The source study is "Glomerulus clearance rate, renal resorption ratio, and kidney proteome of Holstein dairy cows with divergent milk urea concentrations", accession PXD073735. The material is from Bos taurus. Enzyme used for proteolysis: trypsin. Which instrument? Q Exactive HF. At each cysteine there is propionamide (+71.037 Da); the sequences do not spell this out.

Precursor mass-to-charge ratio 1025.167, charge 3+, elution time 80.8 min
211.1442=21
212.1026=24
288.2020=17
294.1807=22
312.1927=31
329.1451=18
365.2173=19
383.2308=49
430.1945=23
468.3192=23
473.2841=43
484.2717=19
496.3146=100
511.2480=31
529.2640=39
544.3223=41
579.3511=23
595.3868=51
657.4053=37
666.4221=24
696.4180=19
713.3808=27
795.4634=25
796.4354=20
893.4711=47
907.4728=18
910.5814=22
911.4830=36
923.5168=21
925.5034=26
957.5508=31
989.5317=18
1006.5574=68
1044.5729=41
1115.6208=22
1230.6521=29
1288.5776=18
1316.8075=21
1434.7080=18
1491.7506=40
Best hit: AQGPDGGLTASTYSYLGGFDASSNVLAGQLR
Probability: 0.90
Modified residues: none | Chemical formula: C133H205N37O47 | Share of listed intensity explained: 28% | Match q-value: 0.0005
Peak labels: 288.2020 [y2], 473.2841 [y4], 544.3223 [y5], 657.4053 [y6], 957.5508 [y9], 1044.5729 [y10], 1115.6208 [y11], 1230.6521 [y12], 1288.5776 [b14-H2O], 1434.7080 [y14], 1491.7506 [y15]